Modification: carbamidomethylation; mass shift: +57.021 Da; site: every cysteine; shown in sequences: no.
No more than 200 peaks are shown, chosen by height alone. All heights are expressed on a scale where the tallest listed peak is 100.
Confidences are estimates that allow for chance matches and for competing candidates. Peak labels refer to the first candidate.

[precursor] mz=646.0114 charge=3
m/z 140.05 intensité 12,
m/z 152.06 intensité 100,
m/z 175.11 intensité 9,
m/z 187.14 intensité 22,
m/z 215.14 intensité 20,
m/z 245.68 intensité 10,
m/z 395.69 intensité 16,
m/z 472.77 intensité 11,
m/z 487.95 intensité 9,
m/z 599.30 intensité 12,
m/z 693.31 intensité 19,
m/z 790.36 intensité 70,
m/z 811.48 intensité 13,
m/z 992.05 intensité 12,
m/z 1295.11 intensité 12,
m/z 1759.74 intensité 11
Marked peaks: [(693.31, "y6"), (790.36, "y7"), (395.69, "y7++"), (215.14, "b2"), (187.14, "a2")]
Peptide call: TLIAQLPVFYPGLMGCR (0.60); or something unlisted (0.40)
Observed mass: 1935.012 Da

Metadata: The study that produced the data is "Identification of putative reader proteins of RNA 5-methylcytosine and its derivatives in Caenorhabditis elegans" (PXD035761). The sample was prepared from Caenorhabditis elegans. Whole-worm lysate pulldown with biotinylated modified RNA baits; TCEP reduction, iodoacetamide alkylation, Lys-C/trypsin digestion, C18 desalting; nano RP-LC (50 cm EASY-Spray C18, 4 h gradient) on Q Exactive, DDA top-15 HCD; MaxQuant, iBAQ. Recorded for this sample: material: whole worm lysate, RNA bait pulldown; time: gravid adult; medium: NGM plates with E. coli HB101. Peptides were produced with trypsin as the protease. The instrument used was Q Exactive. Fragment m/z values are singly charged equivalents where a charge could be assigned, and as recorded otherwise.